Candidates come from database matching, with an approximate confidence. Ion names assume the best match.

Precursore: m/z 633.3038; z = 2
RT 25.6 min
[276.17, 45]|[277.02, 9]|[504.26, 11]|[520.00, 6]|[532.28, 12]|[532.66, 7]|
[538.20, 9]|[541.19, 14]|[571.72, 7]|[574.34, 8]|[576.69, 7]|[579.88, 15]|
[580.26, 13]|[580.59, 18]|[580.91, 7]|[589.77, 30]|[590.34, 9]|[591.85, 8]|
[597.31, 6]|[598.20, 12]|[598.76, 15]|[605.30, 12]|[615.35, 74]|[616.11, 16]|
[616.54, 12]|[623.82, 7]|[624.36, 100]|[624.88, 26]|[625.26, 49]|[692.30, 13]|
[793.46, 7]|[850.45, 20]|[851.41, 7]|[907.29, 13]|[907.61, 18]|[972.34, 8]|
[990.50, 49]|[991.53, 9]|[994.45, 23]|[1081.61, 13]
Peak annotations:
mz,ion
276.17,y(2) +TR
504.26,y(4) +LD
605.30,y(5) +T
692.30,y(6) +S
793.46,y(7) +T
850.45,y(8) +G
907.29,y(9) +G
994.45,y(10) +S
1081.61,y(11) +S
541.19,y(11)(2+)
589.77,y(12)(2+) +P
574.34,b(7)
990.50,b(11)
532.28,y(11)-18(2+)
972.34,b(11)-18
624.36,parent-18(2+)
851.41,y(8) isotope
991.53,b(11) isotope
Assignment: SPSSGGTSTLDTR (0.99)
Modified residues: none
Monoisotopic mass: 1264.5895 Da
Precursor mass error: +2.8 ppm
Explained intensity: 53%
Cleavages seen: 10 of 12
Neutral mass: 1264.593 Da
Stretches of unproven order: L10-D11, T12-R13

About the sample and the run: Species of origin: Arabidopsis thaliana. Protease: trypsin. The peptide ions were fragmented by CID; the mass spectrometer was Orbitrap Fusion. Expect fragment mass errors of up to 0.5 m/z.